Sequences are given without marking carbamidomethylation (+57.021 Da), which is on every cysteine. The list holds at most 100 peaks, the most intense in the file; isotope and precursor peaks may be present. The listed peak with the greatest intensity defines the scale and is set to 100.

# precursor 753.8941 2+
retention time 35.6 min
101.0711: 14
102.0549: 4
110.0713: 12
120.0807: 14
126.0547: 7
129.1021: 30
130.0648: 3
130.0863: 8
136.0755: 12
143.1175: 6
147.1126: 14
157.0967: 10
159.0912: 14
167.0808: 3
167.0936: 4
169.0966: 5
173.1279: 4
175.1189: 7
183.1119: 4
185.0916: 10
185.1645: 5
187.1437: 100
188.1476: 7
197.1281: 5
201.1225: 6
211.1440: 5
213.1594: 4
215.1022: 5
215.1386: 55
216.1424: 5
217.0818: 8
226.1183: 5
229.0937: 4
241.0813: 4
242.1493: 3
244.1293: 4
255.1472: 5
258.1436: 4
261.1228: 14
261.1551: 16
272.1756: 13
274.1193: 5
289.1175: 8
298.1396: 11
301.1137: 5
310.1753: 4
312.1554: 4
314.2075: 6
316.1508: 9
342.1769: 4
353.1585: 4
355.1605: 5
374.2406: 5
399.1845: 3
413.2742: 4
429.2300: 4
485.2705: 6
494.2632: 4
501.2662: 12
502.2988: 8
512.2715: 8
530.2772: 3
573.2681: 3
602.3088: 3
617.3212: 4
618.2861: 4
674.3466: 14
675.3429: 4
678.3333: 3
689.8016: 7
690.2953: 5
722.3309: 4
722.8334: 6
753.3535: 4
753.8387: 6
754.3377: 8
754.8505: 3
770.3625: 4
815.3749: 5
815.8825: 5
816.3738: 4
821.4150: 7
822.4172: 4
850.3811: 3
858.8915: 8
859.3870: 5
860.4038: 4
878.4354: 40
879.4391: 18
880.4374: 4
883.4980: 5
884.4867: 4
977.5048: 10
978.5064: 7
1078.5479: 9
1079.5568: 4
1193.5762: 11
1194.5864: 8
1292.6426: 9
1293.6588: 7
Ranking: {"TIVN(+0.98)TVGFGDQINK": "99%"}
Mods: deamidation on N4 | Formula: C66H107N17O23 | Calculated mass: 1505.7726 Da | Error: +0.7 ppm | Bond coverage: 12 of 13 | Source protein: Septin-10 (SEPTIN10, Q9P0V9) | Taxon: Homo sapiens | Measured neutral mass: 1505.774 Da
Ion assignments: 101.0711 is imm(Q); 120.0807 is imm(F); 129.1021 is y1-H2O; 130.0863 is y1-NH3; 147.1126 is y1; 157.0967 is int VG; 173.1279 is int TV-CO; 183.1119 is int TV-H2O; 185.1645 is int IV-CO; 187.1437 is a2; 188.1476 is a2 13C; 197.1281 is b2-H2O; 201.1225 is int TV; 213.1594 is int IV; 215.1022 is int VN(+0.98); 215.1386 is b2; 216.1424 is b2 13C; 217.0818 is int N(+0.98)T; 242.1493 is int QI; 244.1293 is y2-NH3; 258.1436 is int TVG; 261.1551 is y2; 298.1396 is int VN(+0.98)T-H2O; 301.1137 is int GDQ; 314.2075 is b3; 316.1508 is int VN(+0.98)T; 374.2406 is y3; 429.2300 is b4; 485.2705 is y4-NH3; 502.2988 is y4; 512.2715 is b5-H2O; 530.2772 is b5; 617.3212 is y5; 674.3466 is y6; 821.4150 is y7; 822.4172 is y7 13C; 878.4354 is y8; 879.4391 is y8 13C; 880.4374 is y8 13C2; 977.5048 is y9; 978.5064 is y9 13C; 1078.5479 is y10; 1079.5568 is y10 13C; 1193.5762 is y11; 1194.5864 is y11 13C; 1292.6426 is y12

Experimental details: The biological source of the sample is Homo sapiens. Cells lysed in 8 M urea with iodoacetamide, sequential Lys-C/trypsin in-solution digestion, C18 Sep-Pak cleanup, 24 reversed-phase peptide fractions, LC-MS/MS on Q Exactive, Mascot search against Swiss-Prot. The sample: run type: fraction series; strain: MHCC97H; material: cells; health: hepatocellular carcinoma; method: Q Exactive, data-dependent LC-MS/MS. The experiment used HCD for fragmentation.